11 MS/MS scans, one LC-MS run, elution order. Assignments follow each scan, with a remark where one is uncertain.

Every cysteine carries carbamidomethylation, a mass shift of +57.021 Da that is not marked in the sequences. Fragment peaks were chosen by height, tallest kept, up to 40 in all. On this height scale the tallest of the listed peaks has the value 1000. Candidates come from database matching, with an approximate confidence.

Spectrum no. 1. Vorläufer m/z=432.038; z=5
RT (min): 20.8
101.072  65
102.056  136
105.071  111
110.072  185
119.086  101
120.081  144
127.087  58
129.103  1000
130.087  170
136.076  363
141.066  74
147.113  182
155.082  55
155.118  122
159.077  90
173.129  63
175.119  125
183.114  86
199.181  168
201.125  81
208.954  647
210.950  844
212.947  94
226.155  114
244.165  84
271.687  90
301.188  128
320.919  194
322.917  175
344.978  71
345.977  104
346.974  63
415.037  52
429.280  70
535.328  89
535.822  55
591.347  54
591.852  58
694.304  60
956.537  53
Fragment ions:
- 147.113: y1 +K
- 244.165: y2 +P
- 301.188: y3 +G
- 429.280: y4 +K
- 271.687: y5^2+ +L
- 956.537: y9
- 591.347: y11^2+ +PK
- 129.103: y1-H2O
- 130.087: y1-NH3
- 226.155: y2-H2O
- 102.056: imm(E)
- 591.852: y11^2+ iso1
Best match: IKGDM[Oxidation]DISVPKLEGDLKGPK, fairly confident

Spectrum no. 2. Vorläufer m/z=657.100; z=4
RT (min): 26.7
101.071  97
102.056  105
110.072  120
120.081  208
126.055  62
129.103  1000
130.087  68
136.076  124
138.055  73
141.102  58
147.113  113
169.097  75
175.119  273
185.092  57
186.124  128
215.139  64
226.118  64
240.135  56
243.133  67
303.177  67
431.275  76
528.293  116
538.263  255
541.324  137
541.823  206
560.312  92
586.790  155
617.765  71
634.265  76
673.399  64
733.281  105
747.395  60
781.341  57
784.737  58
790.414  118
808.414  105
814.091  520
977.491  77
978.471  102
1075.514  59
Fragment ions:
- 175.119: y1 +R
- 303.177: y2 +Q
- 431.275: y3 +K
- 560.312: y4 +E
- 673.399: y5 +L
- 747.395: y18^3+
- 790.414: y19^3+ +E
- 814.091: y20^3+ +A
- 186.124: b2 +GK
- 169.097: b2-NH3
- 240.135: b3-NH3
- 120.081: b3-H2O^2+
- 185.092: b4-NH3^2+
- 101.071: imm(Q)
- 102.056: imm(E)
Best match: GKAEEQAVRQRELAEQELEKQR, fairly confident

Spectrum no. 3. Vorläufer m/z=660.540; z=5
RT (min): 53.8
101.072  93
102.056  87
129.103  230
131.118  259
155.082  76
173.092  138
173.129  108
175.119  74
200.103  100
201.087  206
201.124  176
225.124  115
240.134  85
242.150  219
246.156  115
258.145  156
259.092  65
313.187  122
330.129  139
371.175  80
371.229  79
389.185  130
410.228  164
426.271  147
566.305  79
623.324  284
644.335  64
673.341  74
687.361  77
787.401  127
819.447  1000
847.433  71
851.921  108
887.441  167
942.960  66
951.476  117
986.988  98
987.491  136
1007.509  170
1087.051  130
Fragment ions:
- 175.119: y1 +R
- 246.156: y2 +A
- 687.361: y11^2+
- 787.401: y13^2+ +AE
- 851.921: y14^2+ +E
- 887.441: y15^2+ +A
- 951.476: y16^2+ +Q
- 986.988: y17^2+ +A
- 1087.051: y19^2+ +SL
- 242.150: b2 +LQ
- 313.187: b3 +A
- 942.960: y16-NH3^2+
- 225.124: b2-NH3
- 330.129: internal-AEE
- 101.072: imm(Q)
- 102.056: imm(E)
- 987.491: y17^2+ iso1
Best match: LQAEEVAQQKSLAQAEAEKQKEEAEREAR at M+1, fairly confident

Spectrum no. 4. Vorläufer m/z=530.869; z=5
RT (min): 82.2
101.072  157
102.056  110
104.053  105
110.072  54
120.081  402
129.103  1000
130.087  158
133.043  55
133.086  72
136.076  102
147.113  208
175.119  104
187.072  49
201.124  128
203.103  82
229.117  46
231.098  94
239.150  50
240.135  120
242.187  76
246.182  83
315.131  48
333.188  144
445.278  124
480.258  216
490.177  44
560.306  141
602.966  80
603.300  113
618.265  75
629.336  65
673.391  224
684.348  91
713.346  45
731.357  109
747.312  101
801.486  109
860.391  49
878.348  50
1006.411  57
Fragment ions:
- 147.113: y1 +K
- 246.182: y2 +V
- 445.278: y4 +AQ
- 560.306: y5 +D
- 673.391: y6 +L
- 801.486: y7 +K
- 602.966: y15^3+
- 242.187: b2 +LK
- 731.357: b7
- 129.103: y1-H2O
- 130.087: y1-NH3
- 713.346: b7-H2O
- 315.131: internal-DAQ
- 101.072: imm(Q)
- 102.056: imm(E)
- 104.053: imm(M)
- 133.043: imm(C(cam))
- 603.300: y15^3+ iso1
Best match: LKTEGSDLCDRVSEMQKLDAQVK, fairly confident

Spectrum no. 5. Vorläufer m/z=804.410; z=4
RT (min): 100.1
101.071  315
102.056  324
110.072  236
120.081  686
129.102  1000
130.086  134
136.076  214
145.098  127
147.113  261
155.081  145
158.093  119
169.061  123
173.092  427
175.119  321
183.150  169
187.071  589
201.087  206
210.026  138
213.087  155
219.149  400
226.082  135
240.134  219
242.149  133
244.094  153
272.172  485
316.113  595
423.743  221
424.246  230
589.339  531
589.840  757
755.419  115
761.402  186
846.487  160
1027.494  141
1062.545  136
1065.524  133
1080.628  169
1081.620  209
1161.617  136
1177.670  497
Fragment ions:
- 147.113: y1 +K
- 846.487: y7
- 423.743: y7^2+
- 1062.545: y9 +TD
- 1161.617: y10 +V
- 201.087: b2 +AE
- 316.113: b3 +N[Deamidated]
- 1027.494: b17^2+
- 129.102: y1-H2O
- 130.086: y1-NH3
- 173.092: a2
- 101.071: imm(Q)
- 102.056: imm(E)
- 424.246: y7^2+ iso1
Best match: AEN[Deamidated]EKIQNEQLEKLQEQVTDLRSQNTK, tentative / AENEKIQN[Deamidated]EQLEKLQEQVTDLRSQNTK, doubtful
The doubt is over which residue is modified.

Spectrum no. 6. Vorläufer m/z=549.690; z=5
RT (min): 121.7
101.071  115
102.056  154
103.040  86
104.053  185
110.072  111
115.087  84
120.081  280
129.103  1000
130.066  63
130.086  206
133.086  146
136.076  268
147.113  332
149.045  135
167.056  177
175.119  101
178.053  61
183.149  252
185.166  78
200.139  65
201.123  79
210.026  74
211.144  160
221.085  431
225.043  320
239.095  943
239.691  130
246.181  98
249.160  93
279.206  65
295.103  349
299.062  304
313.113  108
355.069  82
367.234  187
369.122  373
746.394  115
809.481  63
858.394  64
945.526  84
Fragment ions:
- 147.113: y1 +K
- 246.181: y2 +V
- 746.394: y6
- 945.526: y8 +AK
- 129.103: y1-H2O
- 130.086: y1-NH3
- 211.144: b2-NH3
- 101.071: imm(Q)
- 102.056: imm(E)
- 104.053: imm(M)
Best match: VKPLLQ[Deamidated]VSRQEEEMMAKEEELVK, doubtful / VKPLLQVSRQ[Deamidated]EEEMMAKEEELVK, doubtful
The doubt is over which residue is modified.

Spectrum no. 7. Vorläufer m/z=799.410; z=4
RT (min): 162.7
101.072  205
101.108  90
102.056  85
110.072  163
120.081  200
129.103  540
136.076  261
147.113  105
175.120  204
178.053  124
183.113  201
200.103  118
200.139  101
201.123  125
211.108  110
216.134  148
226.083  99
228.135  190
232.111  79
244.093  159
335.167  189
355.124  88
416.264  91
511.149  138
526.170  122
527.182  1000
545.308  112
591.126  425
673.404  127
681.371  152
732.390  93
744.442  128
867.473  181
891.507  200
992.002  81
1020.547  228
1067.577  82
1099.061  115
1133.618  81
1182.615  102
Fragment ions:
- 175.120: y1 +R
- 416.264: y3 +LQ
- 545.308: y4 +E
- 673.404: y5 +K
- 744.442: y6 +A
- 891.507: y7 +F
- 1020.547: y8 +E
- 1133.618: y9 +L
- 681.371: y11^2+ +NN
- 1099.061: y18^2+
- 228.135: b2 +LN
- 211.108: b2-NH3
- 200.139: a2
- 101.072: imm(Q)
- 101.108: imm(K)
- 102.056: imm(E)
- 120.081: imm(F)
- 136.076: imm(Y)
Best match: LNQDQLDAVSKYQEVTNNLEFAKELQR at M+1, fairly confident

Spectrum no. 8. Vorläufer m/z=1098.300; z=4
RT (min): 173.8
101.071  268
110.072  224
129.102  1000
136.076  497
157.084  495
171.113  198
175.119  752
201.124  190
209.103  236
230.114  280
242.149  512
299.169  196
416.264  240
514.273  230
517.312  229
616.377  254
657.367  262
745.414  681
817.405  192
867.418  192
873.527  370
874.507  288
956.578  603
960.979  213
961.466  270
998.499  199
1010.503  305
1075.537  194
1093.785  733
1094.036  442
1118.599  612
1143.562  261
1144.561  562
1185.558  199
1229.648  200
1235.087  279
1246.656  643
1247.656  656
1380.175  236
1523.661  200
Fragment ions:
- 175.119: y1 +R
- 416.264: y3 +QL
- 517.312: y4 +T
- 616.377: y5 +V
- 745.414: y6 +E
- 873.527: y7 +K
- 1118.599: y10 +SSA
- 1246.656: y11 +Q
- 960.979: y18^2+
- 1010.503: y19^2+ +V
- 1143.562: y21^2+ +HE
- 514.273: b4
- 998.499: b8
- 867.418: b14^2+
- 1185.558: b19^2+
- 1235.087: b20^2+ +V
- 1229.648: y11-NH3
- 1144.561: b9-NH3
- 1093.785: precursor-NH3^4+
- 201.124: internal-VT
- 230.114: internal-TQ
- 242.149: internal-QI
- 101.071: imm(Q)
- 110.072: imm(H)
- 136.076: imm(Y)
- 1094.036: precursor-NH3^4+ iso1
- 1247.656: y11 iso1
Best match: NRKDIENQYETQITQIEHEVSSSGQEVQSSAKEVTQLR at M+1, fairly confident

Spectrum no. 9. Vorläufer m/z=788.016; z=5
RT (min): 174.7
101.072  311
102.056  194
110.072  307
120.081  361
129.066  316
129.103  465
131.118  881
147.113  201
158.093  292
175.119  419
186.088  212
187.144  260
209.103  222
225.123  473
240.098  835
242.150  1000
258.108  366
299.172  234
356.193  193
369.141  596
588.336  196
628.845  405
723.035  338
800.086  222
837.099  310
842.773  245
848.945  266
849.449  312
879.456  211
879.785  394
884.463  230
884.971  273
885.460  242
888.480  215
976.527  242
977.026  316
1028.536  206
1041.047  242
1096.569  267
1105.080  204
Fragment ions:
- 147.113: y1 +K
- 588.336: y5
- 888.480: y8 +GKD
- 848.945: y15^2+
- 884.463: y16^2+ +A
- 976.527: y18^2+ +AL
- 1041.047: y19^2+ +E
- 1105.080: y20^2+ +Q
- 242.150: b2 +LQ
- 356.193: b3 +N
- 1028.536: b18^2+
- 129.103: y1-H2O
- 1096.569: y20-NH3^2+
- 225.123: b2-NH3
- 299.172: internal-NAL
- 101.072: imm(Q)
- 102.056: imm(E)
- 110.072: imm(H)
- 120.081: imm(F)
- 849.449: y15^2+ iso1
- 884.971: y16^2+ iso1
- 977.026: y18^2+ iso1
Best match: LQNALNEQRVEFATLQEALAHALTEKEGKDQELAK, fairly confident

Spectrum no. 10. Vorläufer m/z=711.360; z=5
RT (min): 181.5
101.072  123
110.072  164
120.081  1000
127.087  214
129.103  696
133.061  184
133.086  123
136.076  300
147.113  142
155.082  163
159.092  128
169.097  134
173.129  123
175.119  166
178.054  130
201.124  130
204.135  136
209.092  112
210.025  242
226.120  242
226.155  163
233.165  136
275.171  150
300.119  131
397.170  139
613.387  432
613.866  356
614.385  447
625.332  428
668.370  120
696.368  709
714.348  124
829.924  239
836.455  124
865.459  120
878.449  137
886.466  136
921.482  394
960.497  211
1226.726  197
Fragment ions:
- 147.113: y1 +K
- 204.135: y2 +G
- 275.171: y3 +A
- 1226.726: y11
- 613.866: y11^2+
- 829.924: y15^2+
- 886.466: y16^2+ +L
- 625.332: b5
- 696.368: b6 +A
- 921.482: b9 +PAG
- 129.103: y1-H2O
- 668.370: a6
- 127.087: internal-GP-CO
- 155.082: internal-GP
- 169.097: internal-AP
- 173.129: internal-LS-CO
- 201.124: internal-LS
- 226.120: internal-PAG
- 226.155: internal-PK
- 300.119: internal-PSD
- 397.170: internal-PPSD
- 120.081: imm(F)
- 159.092: imm(W)
Best match: ERIPEAPAGPPSDFGLFLSDDDPKKGIWLEAGK, fairly confident

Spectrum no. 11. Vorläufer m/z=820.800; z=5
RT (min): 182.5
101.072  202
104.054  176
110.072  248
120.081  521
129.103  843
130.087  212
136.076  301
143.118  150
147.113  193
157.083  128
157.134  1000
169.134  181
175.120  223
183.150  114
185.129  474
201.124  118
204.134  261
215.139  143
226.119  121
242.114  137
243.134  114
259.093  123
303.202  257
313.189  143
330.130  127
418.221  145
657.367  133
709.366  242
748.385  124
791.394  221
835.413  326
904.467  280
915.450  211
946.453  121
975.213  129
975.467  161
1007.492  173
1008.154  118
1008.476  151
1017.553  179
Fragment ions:
- 147.113: y1 +K
- 204.134: y2 +G
- 303.202: y3 +V
- 748.385: y7
- 835.413: y8 +S
- 185.129: b2 +AL
- 1007.492: b25^3+
- 129.103: y1-H2O
- 130.087: y1-NH3
- 157.134: a2
- 215.139: internal-LE-CO
- 243.134: internal-LE
- 259.093: internal-EE
- 330.130: internal-EEA
- 101.072: imm(Q)
- 104.054: imm(M)
- 120.081: imm(F)
Best match: ALEEAMEQKAELERLNKQFRTEMEDLMSSKDDVGK at M+1, doubtful / ALEEAMEQKAELERLN[Deamidated]KQFRTEMEDLMSSKDDVGK, doubtful / ALEEAMEQ[Deamidated]KAELERLNKQFRTEMEDLMSSKDDVGK, doubtful / ALEEAMEQKAELERLNKQ[Deamidated]FRTEMEDLMSSKDDVGK, doubtful

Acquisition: The sample under study is from Homo sapiens. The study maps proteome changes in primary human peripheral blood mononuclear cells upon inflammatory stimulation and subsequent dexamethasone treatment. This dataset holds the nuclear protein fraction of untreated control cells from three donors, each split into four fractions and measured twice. Conditions of this sample: material: peripheral blood mononuclear cells; treatment: untreated control; extract: nuclear proteins; method: Q Exactive LC-MS/MS. Protease for the digest: trypsin. For these spectra the fragmentation method was HCD.